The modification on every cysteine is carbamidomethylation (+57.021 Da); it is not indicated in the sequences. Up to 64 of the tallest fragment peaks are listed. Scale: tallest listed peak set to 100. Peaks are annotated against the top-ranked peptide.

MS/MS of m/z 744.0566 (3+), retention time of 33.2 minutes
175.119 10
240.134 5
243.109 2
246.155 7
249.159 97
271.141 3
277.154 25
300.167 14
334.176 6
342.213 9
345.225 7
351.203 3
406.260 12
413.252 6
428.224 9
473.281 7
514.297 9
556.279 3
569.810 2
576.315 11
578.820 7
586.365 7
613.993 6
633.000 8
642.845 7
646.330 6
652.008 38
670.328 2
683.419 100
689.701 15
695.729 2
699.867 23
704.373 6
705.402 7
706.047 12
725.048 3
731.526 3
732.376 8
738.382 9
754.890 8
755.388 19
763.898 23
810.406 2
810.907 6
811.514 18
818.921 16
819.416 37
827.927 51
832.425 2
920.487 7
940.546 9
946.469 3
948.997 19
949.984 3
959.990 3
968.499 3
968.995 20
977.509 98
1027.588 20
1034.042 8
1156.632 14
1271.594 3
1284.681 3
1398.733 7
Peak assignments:
m/z 175.119: y1
m/z 243.109: int. QN
m/z 246.155: y2
m/z 249.159: a2
m/z 277.154: b2
m/z 300.167: int. GK[+114.0429]
m/z 334.176: b3
m/z 342.213: y6++
m/z 345.225: y3
m/z 406.260: y7++
m/z 413.252: int. LGK[+114.0429]
m/z 428.224: int. GK[+114.0429]Q
m/z 473.281: y4
m/z 514.297: y9++
m/z 556.279: int. GK[+114.0429]QQ
m/z 569.810: y10-H2O++
m/z 576.315: b4
m/z 578.820: y10++
m/z 586.365: y5
m/z 633.000: y15+++
m/z 642.845: y11++
m/z 652.008: y16+++
m/z 683.419: y6
m/z 689.701: y17+++
m/z 699.867: y12++
m/z 704.373: b5
m/z 738.382: precursor-NH3+++
m/z 754.890: y13-H2O++
m/z 755.388: y13-NH3++
m/z 763.898: y13++
m/z 811.514: y7
m/z 818.921: y14-H2O++
m/z 819.416: y14-NH3++
m/z 827.927: y14++
m/z 832.425: b6
m/z 940.546: y8
m/z 946.469: b7
m/z 948.997: y15++
m/z 968.499: y16-H2O++
m/z 968.995: y16-NH3++
m/z 977.509: y16++
m/z 1027.588: y9
m/z 1034.042: y17++
m/z 1156.632: y10
m/z 1284.681: y11
m/z 1398.733: y12
Best hit: YLGK[+114.0429]QQNQESEKPLQVAR, almost certain, 99%
Modified residues: a diglycine remnant of ubiquitin on K4 | Formula: C95H156N30O32 | Calculated mass: 2229.1502 Da | Bonds covered: 17 of 17 | Protein match: Myeloid differentiation primary response protein MyD88 (Myd88, P22366) | Position in protein: 116-133 | Observed mass: 2229.148 Da

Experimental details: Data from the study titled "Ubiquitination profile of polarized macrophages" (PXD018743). Organism of origin: Mus musculus. Experimental condition: material: macrophages; treatment: interleukin-4; extract: K-ε-GG ubiquitin remnant peptide enrichment. The peptides come from proteins digested with trypsin. MS instrument: Q Exactive | fragmentation: HCD.